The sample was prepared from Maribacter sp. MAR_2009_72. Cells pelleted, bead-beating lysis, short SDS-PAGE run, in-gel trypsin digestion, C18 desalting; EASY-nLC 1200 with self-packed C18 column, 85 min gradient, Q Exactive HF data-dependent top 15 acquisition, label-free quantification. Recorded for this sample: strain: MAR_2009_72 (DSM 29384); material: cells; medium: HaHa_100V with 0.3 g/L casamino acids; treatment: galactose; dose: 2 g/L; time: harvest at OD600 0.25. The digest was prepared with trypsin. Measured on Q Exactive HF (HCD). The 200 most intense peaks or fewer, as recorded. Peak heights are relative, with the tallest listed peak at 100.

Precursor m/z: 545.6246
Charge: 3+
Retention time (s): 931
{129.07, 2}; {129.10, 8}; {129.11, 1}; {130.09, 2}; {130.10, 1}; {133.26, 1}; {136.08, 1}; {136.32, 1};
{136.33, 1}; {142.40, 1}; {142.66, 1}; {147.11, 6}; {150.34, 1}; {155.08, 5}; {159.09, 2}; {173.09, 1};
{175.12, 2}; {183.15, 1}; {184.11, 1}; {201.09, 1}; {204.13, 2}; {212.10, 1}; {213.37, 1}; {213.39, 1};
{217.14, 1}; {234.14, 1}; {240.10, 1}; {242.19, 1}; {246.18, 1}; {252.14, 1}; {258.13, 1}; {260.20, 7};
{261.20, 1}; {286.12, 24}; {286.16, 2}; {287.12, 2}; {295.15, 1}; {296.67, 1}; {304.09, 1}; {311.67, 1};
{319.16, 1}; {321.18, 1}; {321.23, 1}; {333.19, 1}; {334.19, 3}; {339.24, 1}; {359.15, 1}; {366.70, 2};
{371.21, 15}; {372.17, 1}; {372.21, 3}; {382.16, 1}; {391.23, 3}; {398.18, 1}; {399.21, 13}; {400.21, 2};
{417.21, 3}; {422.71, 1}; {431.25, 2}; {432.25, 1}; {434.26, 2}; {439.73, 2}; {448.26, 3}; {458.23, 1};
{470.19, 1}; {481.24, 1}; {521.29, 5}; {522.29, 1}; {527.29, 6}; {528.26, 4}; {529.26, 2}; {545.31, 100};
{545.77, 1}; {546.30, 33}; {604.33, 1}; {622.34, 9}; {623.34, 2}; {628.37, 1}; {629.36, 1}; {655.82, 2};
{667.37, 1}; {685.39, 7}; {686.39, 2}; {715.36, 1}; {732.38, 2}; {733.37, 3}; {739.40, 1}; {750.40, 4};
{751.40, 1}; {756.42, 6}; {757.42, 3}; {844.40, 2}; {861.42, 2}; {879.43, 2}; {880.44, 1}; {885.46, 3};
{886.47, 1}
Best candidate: KPISTTGAEQTSSTVK
Conf.: firm
Theoretical neutral mass: 1633.8523 Da | Error: -0.2 ppm | Bond coverage: 10 of 15 | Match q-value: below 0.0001 | Order not fixed by the main ion series: K1-I3, S4-T6, S13-T14
Annotated peaks: {"147.11": "y1", "246.18": "y2", "434.26": "y4", "521.29": "y5", "622.34": "y6", "311.67": "y6(2+)", "750.40": "y7", "879.43": "y8", "339.24": "b3", "628.37": "b6", "685.39": "b7", "756.42": "b8", "885.46": "b9", "129.10": "y1-H2O", "130.09": "y1-NH3", "252.14": "y5-H2O(2+)", "604.33": "y6-H2O", "732.38": "y7-H2O", "733.37": "y7-NH3", "366.70": "y7-H2O(2+)", "861.42": "y8-H2O", "321.23": "b3-H2O", "667.37": "b7-H2O", "334.19": "b7-H2O(2+)", "739.40": "b8-NH3", "359.15": "internal EQT", "130.10": "y1-H2O 13C", "522.29": "y5 13C", "623.34": "y6 13C", "686.39": "b7 13C", "751.40": "y7 13C", "757.42": "b8 13C", "880.44": "y8 13C"}